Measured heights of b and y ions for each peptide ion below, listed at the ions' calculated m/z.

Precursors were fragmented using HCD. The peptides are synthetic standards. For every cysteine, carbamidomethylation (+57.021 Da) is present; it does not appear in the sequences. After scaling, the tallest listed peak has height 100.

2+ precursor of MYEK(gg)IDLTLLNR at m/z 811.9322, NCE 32
'175.119' '20' [y1]
'289.162' '13' [y2]
'295.111' '14' [b2]
'402.246' '14' [y3]
'424.154' '10' [b3]
'515.330' '12' [y4]
'600.359' '7' [y9 2+]
'616.378' '21' [y5]
'664.880' '5' [y10 2+]
'666.292' '11' [b4]
'729.462' '29' [y6]
'746.412' '5' [y11 2+]
'779.376' '9' [b5]
'844.489' '100' [y7]
'957.573' '84' [y8]
'1199.711' '31' [y9]
'1328.753' '26' [y10]

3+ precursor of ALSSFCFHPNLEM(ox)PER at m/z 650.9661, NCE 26
'175.119' '2' [y1]
'185.128' '22' [b2]
'272.160' '3' [b3]
'401.214' '2' [y3]
'501.240' '5' [y8 2+]
'548.250' '2' [y4]
'569.769' '3' [y9 2+]
'643.303' '3' [y10 2+]
'677.292' '1' [y5]
'723.319' '11' [y11 2+]
'796.853' '16' [y12 2+]
'840.369' '20' [y13 2+]
'883.885' '100' [y14 2+]
'888.890' '3' [b15 2+]
'904.419' '1' [y7]
'940.427' '2' [y15 2+]
'1001.472' '17' [y8]
'1138.531' '2' [y9]

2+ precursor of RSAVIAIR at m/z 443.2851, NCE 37
'175.119' '100' [y1]
'244.140' '3' [b2]
'264.169' '2' [b5 2+]
'288.203' '5' [y2]
'299.687' '2' [b6 2+]
'315.178' '4' [b3]
'359.240' '10' [y3]
'414.246' '32' [b4]
'472.324' '15' [y4]
'527.330' '39' [b5]
'571.393' '20' [y5]
'598.367' '76' [b6]
'642.430' '27' [y6]
'711.451' '16' [b7]
'729.462' '48' [y7]

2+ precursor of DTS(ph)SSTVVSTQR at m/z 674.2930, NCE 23
'175.119' '7' [y1]
'217.082' '14' [b2]
'303.178' '7' [y2]
'384.080' '5' [b3]
'404.225' '14' [y3]
'471.112' '3' [b4]
'491.257' '97' [y4]
'558.144' '4' [b5]
'566.256' '5' [y10 2+]
'590.326' '100' [y5]
'659.192' '4' [b6]
'689.394' '33' [y6]
'758.260' '9' [b7]
'790.442' '33' [y7]
'857.329' '11' [b8]
'877.474' '27' [y8]
'964.506' '11' [y9]
'1131.504' '12' [y10]